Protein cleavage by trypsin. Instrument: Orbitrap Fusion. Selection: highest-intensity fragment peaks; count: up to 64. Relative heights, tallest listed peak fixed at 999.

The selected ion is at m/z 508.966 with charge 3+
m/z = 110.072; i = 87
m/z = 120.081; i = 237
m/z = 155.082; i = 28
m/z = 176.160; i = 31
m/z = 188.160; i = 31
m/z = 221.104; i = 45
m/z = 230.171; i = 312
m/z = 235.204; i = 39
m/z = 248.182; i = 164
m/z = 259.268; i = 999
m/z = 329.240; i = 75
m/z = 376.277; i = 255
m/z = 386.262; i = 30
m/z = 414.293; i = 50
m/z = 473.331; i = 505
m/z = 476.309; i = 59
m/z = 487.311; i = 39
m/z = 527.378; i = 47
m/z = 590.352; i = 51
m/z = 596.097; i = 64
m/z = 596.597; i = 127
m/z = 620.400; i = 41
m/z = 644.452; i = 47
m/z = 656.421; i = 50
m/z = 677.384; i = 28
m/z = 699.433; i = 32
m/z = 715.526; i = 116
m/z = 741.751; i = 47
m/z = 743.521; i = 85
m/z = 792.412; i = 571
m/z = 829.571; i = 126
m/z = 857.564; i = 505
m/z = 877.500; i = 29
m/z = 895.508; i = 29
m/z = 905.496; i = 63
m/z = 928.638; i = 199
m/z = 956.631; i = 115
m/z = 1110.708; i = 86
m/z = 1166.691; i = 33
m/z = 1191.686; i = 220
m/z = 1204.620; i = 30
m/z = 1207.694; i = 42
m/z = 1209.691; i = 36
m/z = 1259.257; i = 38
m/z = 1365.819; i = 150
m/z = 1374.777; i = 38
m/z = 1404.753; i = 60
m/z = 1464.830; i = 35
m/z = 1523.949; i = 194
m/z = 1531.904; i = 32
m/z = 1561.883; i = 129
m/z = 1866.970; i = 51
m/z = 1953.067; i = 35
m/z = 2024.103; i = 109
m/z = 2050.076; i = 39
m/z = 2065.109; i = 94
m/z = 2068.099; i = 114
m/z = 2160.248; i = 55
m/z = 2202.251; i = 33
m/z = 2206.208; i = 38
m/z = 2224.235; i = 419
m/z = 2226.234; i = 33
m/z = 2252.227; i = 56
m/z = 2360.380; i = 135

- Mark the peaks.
  792.412 = b5; 473.331 = y2; 230.171 = tag ion; 376.277 = y1; 120.081 = Imm-F; 329.240 = b1; 905.496 = b6; 476.309 = b2; 590.352 = b3; 620.400 = y3; 877.500 = a6; 677.384 = b4

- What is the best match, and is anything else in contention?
  [TMT6plex]-VFNSDIFPK[TMT6plex] 99%

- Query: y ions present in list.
  y1, y2 and y3.